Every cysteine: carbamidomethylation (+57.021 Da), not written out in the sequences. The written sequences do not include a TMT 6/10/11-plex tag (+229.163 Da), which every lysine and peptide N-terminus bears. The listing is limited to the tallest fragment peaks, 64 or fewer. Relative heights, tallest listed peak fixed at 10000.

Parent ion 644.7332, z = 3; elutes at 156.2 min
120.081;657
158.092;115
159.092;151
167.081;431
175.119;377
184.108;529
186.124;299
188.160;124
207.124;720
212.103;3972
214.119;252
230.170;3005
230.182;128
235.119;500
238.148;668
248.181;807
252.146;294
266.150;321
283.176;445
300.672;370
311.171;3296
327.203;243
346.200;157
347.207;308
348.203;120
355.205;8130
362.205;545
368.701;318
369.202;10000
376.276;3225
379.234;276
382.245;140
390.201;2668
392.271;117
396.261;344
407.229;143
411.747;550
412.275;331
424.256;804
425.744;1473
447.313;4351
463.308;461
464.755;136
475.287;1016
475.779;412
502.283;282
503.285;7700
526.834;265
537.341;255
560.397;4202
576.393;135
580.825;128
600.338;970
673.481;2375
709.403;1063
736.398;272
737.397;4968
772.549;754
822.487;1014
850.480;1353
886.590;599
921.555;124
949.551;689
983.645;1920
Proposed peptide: CLPHIVPNVLLAK (very strong, 99%)
PTMs: only the fixed ones
Elemental formula: C84[13C]8H156N20[15N]2O20S
Backbone bonds with an ion: 12 of 12
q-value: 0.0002
Precursor neutral mass: 1931.178 Da
Stretches of unproven order: none
Assignments: 184.108 -> int PN-CO | 186.124 -> int NV-CO | 207.124 -> int PH-CO | 212.103 -> int PN | 214.119 -> int NV | 230.170 -> tag ion | 235.119 -> int PH | 311.171 -> int VPN | 327.203 -> int NVL | 348.203 -> int LPH | 362.205 -> a(1) | 369.202 -> b(4)++ | 376.276 -> y(1) | 390.201 -> b(1) | 424.256 -> int IVPN | 425.744 -> b(5)++ | 447.313 -> y(2) | 503.285 -> b(2) | 537.341 -> int PNVLL | 560.397 -> y(3) | 580.825 -> b(8)++ | 600.338 -> b(3) | 673.481 -> y(4) | 709.403 -> a(4) | 737.397 -> b(4) | 772.549 -> y(5) | 822.487 -> a(5) | 850.480 -> b(5) | 886.590 -> y(6) | 921.555 -> a(6) | 949.551 -> b(6) | 983.645 -> y(7)

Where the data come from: Sampled organism(s): Homo sapiens. Experimental condition: material: lung tissue; clinical group: never-smoker lung adenocarcinoma without EGFR or ALK alteration; extract: tryptic peptides, high-pH reversed-phase fraction, global proteome; fraction: 4. Digestion: trypsin. Instrument: Q Exactive, HCD.